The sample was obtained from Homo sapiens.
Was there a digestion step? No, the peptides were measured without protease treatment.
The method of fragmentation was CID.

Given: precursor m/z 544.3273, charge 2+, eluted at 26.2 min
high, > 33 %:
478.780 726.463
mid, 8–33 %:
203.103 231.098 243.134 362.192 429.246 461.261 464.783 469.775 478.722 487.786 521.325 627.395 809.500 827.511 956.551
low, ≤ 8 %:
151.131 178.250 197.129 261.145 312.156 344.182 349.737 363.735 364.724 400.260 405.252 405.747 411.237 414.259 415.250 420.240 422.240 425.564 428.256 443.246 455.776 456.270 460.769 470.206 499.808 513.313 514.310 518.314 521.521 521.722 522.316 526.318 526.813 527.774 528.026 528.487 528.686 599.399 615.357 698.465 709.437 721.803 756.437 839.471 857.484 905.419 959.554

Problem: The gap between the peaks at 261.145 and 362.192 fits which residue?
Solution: A difference of 101.047 is observed; it matches threonine (T), residue mass 101.048.

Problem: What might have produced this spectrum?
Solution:
- KRTQIVTEI: 99%

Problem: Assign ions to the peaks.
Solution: {"int TE-CO": 203.103, "int TE": 231.098, "y2-H2O": 243.134, "y2": 261.145, "y3-H2O": 344.182, "y3": 362.192, "b6++": 363.735, "b7-H2O++": 405.252, "b7-NH3++": 405.747, "b7++": 414.259, "y4-H2O": 443.246, "y4": 461.261, "b8-H2O++": 469.775, "b8++": 478.780, "b4": 514.310, "a5": 599.399, "b5": 627.395, "a6": 698.465, "b6-NH3": 709.437, "b6": 726.463, "b7-H2O": 809.500, "b7": 827.511, "b8": 956.551, "y8": 959.554}

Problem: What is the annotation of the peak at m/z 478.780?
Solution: The ion b8++ gives the peak at m/z 478.780; it corresponds to the first 8 residues (KRTQIVTE), charge 2+.

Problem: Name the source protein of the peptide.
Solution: Condensin complex subunit 3 (NCAPG, Q9BPX3), residues 457 to 465.

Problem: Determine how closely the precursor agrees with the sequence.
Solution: With a calculated m/z of 544.3271, the error comes to +0.3 ppm.

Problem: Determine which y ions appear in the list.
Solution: y2, y3, y4 and y8.